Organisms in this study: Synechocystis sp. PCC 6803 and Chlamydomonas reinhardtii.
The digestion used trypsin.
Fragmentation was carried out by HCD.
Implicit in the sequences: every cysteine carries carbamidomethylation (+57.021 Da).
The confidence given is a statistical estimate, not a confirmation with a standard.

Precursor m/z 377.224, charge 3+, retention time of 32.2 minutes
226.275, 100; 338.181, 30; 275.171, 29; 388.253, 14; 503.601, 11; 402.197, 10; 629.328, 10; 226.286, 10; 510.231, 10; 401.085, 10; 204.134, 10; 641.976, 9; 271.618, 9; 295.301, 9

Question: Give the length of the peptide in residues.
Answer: 11 residues.

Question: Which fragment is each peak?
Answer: 204.134: y2, 275.171: y3, 388.253: y4, 402.197: b4, 629.328: b6

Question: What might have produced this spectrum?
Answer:
1. KGDTVQIIAGK: near certain, 99%

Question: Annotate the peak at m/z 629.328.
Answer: The signal at m/z 629.328 corresponds to b6, namely the first 6 residues (KGDTVQ), charge 1+.

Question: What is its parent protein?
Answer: KOW domain-containing protein (CHLRE_16g652550v5, A8J9D9, Chlamydomonas reinhardtii), residues 72 to 82.

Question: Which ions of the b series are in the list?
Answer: b4 and b6.

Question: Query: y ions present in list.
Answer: y2, y3 and y4.